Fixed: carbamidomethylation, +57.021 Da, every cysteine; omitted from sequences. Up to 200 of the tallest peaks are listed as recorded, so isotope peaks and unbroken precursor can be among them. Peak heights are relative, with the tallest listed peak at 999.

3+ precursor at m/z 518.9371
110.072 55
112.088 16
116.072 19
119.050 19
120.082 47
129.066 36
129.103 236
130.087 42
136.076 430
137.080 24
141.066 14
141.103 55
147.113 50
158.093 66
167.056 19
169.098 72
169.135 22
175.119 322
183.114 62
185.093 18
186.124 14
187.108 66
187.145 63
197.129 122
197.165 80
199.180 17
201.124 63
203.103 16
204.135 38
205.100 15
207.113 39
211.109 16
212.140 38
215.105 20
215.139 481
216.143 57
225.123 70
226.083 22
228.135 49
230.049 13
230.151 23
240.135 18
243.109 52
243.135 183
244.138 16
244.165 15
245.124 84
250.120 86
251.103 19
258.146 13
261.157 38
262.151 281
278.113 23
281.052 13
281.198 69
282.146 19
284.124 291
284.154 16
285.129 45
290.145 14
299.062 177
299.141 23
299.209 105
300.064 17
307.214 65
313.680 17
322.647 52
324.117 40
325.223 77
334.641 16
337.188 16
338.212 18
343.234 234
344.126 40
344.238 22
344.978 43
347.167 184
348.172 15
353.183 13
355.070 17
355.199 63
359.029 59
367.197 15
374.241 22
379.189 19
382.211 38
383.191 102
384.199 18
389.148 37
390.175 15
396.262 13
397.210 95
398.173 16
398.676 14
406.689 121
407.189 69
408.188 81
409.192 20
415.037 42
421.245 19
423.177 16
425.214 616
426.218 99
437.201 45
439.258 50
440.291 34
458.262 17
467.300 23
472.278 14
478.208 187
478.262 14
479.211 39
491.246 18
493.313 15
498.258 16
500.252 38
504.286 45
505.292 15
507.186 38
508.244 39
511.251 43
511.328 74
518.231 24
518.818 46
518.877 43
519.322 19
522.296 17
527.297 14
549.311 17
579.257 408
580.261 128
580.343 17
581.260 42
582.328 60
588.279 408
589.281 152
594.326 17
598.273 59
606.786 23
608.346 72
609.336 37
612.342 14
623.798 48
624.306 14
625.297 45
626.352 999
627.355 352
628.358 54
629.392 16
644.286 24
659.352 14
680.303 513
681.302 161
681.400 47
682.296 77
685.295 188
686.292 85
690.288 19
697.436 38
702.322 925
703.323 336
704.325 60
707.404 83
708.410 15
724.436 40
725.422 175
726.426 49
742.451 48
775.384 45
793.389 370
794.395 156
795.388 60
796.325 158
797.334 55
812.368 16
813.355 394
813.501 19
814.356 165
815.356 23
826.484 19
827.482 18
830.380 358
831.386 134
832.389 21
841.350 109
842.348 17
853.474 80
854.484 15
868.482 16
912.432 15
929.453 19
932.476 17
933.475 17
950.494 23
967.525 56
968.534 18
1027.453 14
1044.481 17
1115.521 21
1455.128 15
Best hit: KTLPADVQNYYSR (99%)
PTMs: none
Formula: C69H107N19O22
Error: +3.6 ppm
Intensity explained: 61%
Cleavages seen: 11 of 12
Source protein: Protein SCAF11 (SCAF11, Q99590)
Location: 1152-1164
Species: Homo sapiens
Precursor neutral mass: 1553.789 Da
Stretches of unproven order: K1-T2
Interpreted peaks: imm(R-NH3) (112.09); imm(Y) (136.08); imm(Y) M+1 (137.08); int PA-CO (141.10); y1-NH3+ (158.09); int PA (169.10); y1+ (175.12); int DV-CO (187.11); int TL-CO (187.15); int TL-H2O (197.13); b2-H2O+ (212.14); int DV (215.11); int TL (215.14); int TL M+1 (216.14); int VQ (228.14); b2+ (230.15); int QN (243.11); y2-NH3+ (245.12); int NY-CO (250.12); int YS (251.10); y2+ (262.15); int NY (278.11); int PAD (284.12); int PAD M+1 (285.13); b6++ (313.68); b3-H2O+ (325.22); b3+ (343.23); b3+ M+1 (344.24); int PADV (383.19); int LPAD (397.21); y6-H2O++ (406.69); y6-H2O++ M+1 (407.19); y3-NH3+ (408.19); y3-NH3+ M+1 (409.19); y3+ (425.21); y3+ M+1 (426.22); b4+ (440.29); b5-H2O+ (493.31); int PADVQ (511.25); b5+ (511.33); y4+ (588.28); y4+ M+1 (589.28); y10-NH3++ (598.27); y10++ (606.79); b6-H2O+ (608.35); int PADVQN (625.30); b6+ (626.35); b6+ M+1 (627.36); b6+ M+2 (628.36); y5-NH3+ (685.30); y5-NH3+ M+1 (686.29); y5+ (702.32); y5+ M+1 (703.32); y5+ M+2 (704.33); b7-H2O+ (707.40); b7-H2O+ M+1 (708.41); b7+ (725.42); b7+ M+1 (726.43); y6-H2O+ (812.37); y6-NH3+ (813.36); y6-NH3+ M+1 (814.36); y6-NH3+ M+2 (815.36); y6+ (830.38); y6+ M+1 (831.39); y6+ M+2 (832.39); b8+ (853.47); b8+ M+1 (854.48); y7+ (929.45); b9-NH3+ (950.49); b9+ (967.53); b9+ M+1 (968.53); y8-NH3+ (1027.45); y8+ (1044.48); y9+ (1115.52)

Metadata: The sample was taken from Homo sapiens. Sample details: method: label-free. Enzyme: trypsin. Fragmentation mode: HCD.